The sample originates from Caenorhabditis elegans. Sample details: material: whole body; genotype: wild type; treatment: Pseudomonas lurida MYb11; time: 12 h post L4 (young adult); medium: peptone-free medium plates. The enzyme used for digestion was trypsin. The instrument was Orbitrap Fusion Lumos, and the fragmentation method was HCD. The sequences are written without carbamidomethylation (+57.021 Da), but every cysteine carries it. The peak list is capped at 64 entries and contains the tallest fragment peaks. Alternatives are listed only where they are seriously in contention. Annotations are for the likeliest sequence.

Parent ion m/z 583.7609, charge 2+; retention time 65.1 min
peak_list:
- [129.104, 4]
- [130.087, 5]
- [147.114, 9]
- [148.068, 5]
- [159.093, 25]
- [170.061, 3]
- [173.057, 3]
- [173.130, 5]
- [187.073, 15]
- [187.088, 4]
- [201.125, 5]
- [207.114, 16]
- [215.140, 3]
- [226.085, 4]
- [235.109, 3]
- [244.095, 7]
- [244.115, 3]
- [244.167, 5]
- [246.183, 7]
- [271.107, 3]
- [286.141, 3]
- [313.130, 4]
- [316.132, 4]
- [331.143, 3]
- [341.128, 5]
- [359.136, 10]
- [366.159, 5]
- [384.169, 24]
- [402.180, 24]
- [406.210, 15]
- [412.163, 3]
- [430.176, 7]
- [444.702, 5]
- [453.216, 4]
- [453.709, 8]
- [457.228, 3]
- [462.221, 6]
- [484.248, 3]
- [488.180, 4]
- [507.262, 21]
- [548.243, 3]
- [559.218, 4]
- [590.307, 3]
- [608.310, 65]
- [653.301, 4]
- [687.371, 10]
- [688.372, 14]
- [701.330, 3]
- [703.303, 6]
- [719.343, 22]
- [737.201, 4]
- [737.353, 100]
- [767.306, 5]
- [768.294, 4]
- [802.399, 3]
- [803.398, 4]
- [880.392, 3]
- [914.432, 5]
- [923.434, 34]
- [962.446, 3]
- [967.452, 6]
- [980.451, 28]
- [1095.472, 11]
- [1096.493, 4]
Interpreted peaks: 129.104 (y1-H2O) | 130.087 (y1-NH3) | 147.114 (y1) | 159.093 (imm. W) | 173.057 (int(N[+0.9840]G)) | 187.073 (b2) | 226.085 (b3-H2O) | 244.095 (b3) | 246.183 (y2) | 316.132 (int(WE)) | 359.136 (int(N[+0.9840]GW)) | 402.180 (a4) | 406.210 (y3) | 412.163 (b4-H2O) | 430.176 (b4) | 453.216 (y7-H2O++) | 453.709 (y7-NH3++) | 462.221 (y7++) | 488.180 (int(N[+0.9840]GWE)) | 507.262 (y4) | 548.243 (y9++) | 559.218 (b5) | 590.307 (y5-H2O) | 608.310 (y5) | 719.343 (y6-H2O) | 737.353 (y6) | 923.434 (y7) | 962.446 (y8-H2O) | 980.451 (y8) | 1095.472 (y9)
Sequences that fit:
1) AN[+0.9840]GWETTCVK | 0.99
Monoisotopic mass: 1165.5074 Da
Mass error: -0.1 ppm
Protein's organism: Caenorhabditis elegans
Order taken from the database: none